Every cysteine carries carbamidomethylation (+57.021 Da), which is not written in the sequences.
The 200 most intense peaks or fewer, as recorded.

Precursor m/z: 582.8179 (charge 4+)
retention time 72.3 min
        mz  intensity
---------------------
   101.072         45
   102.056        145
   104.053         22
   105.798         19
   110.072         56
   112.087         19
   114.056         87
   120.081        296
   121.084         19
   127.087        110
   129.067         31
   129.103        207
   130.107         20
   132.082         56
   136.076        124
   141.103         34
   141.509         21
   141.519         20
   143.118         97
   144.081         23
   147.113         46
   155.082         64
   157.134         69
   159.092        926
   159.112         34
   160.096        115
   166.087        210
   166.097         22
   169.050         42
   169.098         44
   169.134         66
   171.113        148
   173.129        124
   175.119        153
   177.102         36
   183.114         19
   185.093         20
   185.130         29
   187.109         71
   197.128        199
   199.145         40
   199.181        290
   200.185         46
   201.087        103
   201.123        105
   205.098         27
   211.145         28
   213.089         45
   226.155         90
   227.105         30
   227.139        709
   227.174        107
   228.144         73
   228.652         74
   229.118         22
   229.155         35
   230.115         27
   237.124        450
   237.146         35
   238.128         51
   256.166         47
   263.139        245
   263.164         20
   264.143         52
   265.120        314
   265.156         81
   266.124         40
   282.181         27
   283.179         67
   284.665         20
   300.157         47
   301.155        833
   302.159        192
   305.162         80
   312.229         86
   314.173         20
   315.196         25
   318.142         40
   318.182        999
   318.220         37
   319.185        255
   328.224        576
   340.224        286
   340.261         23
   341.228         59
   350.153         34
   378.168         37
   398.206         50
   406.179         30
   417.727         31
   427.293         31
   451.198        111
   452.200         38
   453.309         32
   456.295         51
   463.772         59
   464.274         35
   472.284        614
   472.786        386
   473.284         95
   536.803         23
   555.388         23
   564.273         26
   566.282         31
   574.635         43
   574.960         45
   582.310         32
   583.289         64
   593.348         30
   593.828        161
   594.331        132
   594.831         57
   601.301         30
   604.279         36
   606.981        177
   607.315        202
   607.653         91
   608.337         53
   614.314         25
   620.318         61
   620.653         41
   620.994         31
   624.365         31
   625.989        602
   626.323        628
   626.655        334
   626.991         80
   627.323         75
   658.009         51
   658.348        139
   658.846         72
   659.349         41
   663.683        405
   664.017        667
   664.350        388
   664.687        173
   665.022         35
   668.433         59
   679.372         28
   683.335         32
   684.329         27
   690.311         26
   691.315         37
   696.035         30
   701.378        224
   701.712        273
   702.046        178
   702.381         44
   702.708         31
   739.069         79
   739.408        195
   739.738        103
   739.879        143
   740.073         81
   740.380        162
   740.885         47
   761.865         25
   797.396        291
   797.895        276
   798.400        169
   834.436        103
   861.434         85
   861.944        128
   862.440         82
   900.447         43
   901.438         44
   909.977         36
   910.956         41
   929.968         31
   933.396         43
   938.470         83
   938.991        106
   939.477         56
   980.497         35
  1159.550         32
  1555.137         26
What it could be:
#1 (ac)-ALLIGPKDYENEPPRHPALR	99%
Mods: acetylation on the N-terminus
Elemental formula: C105H166N30O30
Monoisotopic mass: 2327.2386 Da
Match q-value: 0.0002
Residues the ladder does not order: P13-R15, P17-L19
Fragment ions: 175.12 is y1; 456.30 is y4; 228.65 is y4++; 593.35 is y5; 472.28 is y8++; 315.20 is y8+++; 536.80 is y9++; 593.83 is y10++; 658.35 is y11++; 739.88 is y12++; 797.40 is y13++; 861.43 is y14++; 574.64 is y14+++; 909.98 is y15++; 606.98 is y15+++; 938.47 is y16++; 625.99 is y16+++; 663.68 is y17+++; 701.38 is y18+++; 739.07 is y19+++; 114.06 is b1; 227.14 is b2; 340.22 is b3; 453.31 is b4; 341.23 is y3-H2O; 463.77 is y8-NH3++; 929.97 is y16-NH3++; 620.32 is b11-NH3++; 199.15 is a2; 312.23 is a3; 282.18 is PAL internal; 283.18 is GPK internal; 340.26 is LLI internal; 398.21 is GPKD internal; 102.06 is immonium E; 110.07 is immonium H; 112.09 is immonium R-NH3; 136.08 is immonium Y; 228.14 is b2 isotope; 229.16 is y4++ isotope; 464.27 is y8-NH3++ isotope; 472.79 is y8++ isotope; 473.28 is y8++ 2nd isotope; 594.33 is y10++ isotope; 594.83 is y10++ 2nd isotope; 607.32 is y15+++ isotope; 607.65 is y15+++ 2nd isotope; 626.32 is y16+++ isotope; 626.66 is y16+++ 2nd isotope; 626.99 is y16+++ 3rd isotope; 658.85 is y11++ isotope; 659.35 is y11++ 2nd isotope; 664.02 is y17+++ isotope; 664.35 is y17+++ 2nd isotope; 664.69 is y17+++ 3rd isotope; 701.71 is y18+++ isotope; 702.05 is y18+++ 2nd isotope; 702.38 is y18+++ 3rd isotope; 739.41 is y19+++ isotope; 739.74 is y19+++ 2nd isotope; 740.07 is y19+++ 3rd isotope; 740.38 is y12++ isotope; 740.89 is y12++ 2nd isotope; 797.90 is y13++ isotope; 798.40 is y13++ 2nd isotope

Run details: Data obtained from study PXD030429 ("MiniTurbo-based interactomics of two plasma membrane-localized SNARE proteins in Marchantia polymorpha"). The sample was prepared from Marchantia polymorpha. The proteins were cleaved with trypsin. For these measurements the instrument was Q Exactive and fragmentation was done by HCD.